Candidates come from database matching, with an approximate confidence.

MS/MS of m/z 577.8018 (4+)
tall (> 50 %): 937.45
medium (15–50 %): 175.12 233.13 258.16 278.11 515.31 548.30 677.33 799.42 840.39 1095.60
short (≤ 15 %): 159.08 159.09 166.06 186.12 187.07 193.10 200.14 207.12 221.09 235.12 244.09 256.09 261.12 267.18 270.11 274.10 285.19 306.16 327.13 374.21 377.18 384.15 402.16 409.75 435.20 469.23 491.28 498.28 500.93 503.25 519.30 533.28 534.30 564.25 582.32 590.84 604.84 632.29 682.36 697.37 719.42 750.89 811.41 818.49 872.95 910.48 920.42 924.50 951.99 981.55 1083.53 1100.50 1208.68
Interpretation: GKVPHSLVYNIYPYLEEMR
Posterior probability: 99%
PTMs: none
Theoretical neutral mass: 2307.1722 Da
Precursor mass error: +2.6 ppm
Explained intensity: 67%
Bond coverage: 14 of 18
Protein's organism: Leishmania tarentolae
Precursor neutral mass: 2307.178 Da
Order not shown by the fragments: G1-K2, P4-H5, S6-L7
Matched peaks: y1 at 175.12 | b2 at 186.12 | int PH-CO at 207.12 | int YP-CO at 233.13 | int PH at 235.12 | int YP at 261.12 | b3-H2O at 267.18 | int YN at 278.11 | b3 at 285.19 | y2 at 306.16 | int IYP at 374.21 | int VYN at 377.18 | b8++ at 409.75 | y7++ at 469.23 | b9++ at 491.28 | int PYLE at 503.25 | b5 at 519.30 | int PHSLV at 534.30 | b10++ at 548.30 | y4 at 564.25 | b15+++ at 582.32 | b11++ at 604.84 | y5 at 677.33 | int PHSLVY at 697.37 | b7 at 719.42 | b8 at 818.49 | y6 at 840.39 | y7-NH3 at 920.42 | y7 at 937.45 | b9 at 981.55 | b10 at 1095.60 | y8 at 1100.50 | b11 at 1208.68

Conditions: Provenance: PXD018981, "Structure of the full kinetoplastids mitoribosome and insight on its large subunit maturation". Organisms in this study: Leishmania tarentolae and Trypanosoma cruzi cruzi. The sample was digested using trypsin. Fragmentation: HCD; instrument: Q Exactive.